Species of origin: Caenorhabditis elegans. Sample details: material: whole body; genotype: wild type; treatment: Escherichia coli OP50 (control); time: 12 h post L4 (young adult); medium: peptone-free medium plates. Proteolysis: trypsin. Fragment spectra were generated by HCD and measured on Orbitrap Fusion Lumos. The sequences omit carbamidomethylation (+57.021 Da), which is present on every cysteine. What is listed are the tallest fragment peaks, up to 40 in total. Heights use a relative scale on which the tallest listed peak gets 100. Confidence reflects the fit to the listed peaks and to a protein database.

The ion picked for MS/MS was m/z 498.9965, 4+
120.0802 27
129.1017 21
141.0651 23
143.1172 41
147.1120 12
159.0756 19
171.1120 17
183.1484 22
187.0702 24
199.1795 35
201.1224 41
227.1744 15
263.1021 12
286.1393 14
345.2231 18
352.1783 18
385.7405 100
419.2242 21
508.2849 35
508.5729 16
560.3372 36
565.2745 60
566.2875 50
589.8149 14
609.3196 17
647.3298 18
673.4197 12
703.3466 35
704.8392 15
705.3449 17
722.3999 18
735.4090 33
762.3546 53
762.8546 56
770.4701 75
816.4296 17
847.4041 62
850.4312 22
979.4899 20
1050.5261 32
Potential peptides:
- ADIGLDDDKAYLHFGQSK [confident, 99%]
Mods: none | Elemental formula: C88H133N23O30 | Calculated monoisotopic mass: 1991.9589 Da | Precursor error: -1.0 ppm | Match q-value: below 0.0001 | Protein: Ig-like domain-containing protein (zig-11, Q9BPN5) | Organism: Caenorhabditis elegans | Residues whose order the peaks leave open: A1-D2, G4-L5, G15-S17
Matched peaks: 147.1120 -> y1+ | 419.2242 -> y4+ | 566.2875 -> y5+ | 703.3466 -> y6+ | 352.1783 -> y6++ | 816.4296 -> y7+ | 979.4899 -> y8+ | 1050.5261 -> y9+ | 589.8149 -> y10++ | 647.3298 -> y11++ | 704.8392 -> y12++ | 762.3546 -> y13++ | 508.5729 -> y13+++ | 847.4041 -> y15++ | 565.2745 -> y15+++ | 187.0702 -> b2+ | 129.1017 -> y1-H2O+ | 159.0756 -> a2+ | 143.1172 -> int IG-CO | 171.1120 -> int IG | 286.1393 -> int DIG | 120.0802 -> imm F | 705.3449 -> y12++ iso1 | 762.8546 -> y13++ iso1